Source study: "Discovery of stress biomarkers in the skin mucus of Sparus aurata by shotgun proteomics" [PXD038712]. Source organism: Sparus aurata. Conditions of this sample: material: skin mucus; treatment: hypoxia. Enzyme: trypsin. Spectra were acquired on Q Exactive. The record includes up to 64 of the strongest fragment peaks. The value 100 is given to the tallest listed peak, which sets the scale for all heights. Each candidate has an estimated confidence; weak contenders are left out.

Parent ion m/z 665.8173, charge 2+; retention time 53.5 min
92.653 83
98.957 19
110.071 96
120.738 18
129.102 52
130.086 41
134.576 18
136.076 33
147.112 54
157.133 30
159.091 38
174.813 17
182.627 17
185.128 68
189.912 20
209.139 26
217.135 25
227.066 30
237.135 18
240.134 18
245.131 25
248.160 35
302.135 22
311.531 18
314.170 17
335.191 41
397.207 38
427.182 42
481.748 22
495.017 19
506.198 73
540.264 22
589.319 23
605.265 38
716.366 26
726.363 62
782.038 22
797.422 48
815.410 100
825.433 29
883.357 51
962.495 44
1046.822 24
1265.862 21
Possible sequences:
- GN[-17.0265]DVHVYDISTK (70%)
Measured neutral mass: 1329.620 Da
Explained peaks: [(110.071, "Imm-H"), (129.102, "y1-H2O"), (130.086, "y1-NH3"), (136.076, "Imm-Y"), (147.112, "y1"), (248.160, "y2"), (335.191, "y3"), (481.748, "y8++"), (506.198, "b5"), (605.265, "b6"), (726.363, "y6"), (825.433, "y7"), (883.357, "b8"), (962.495, "y8")]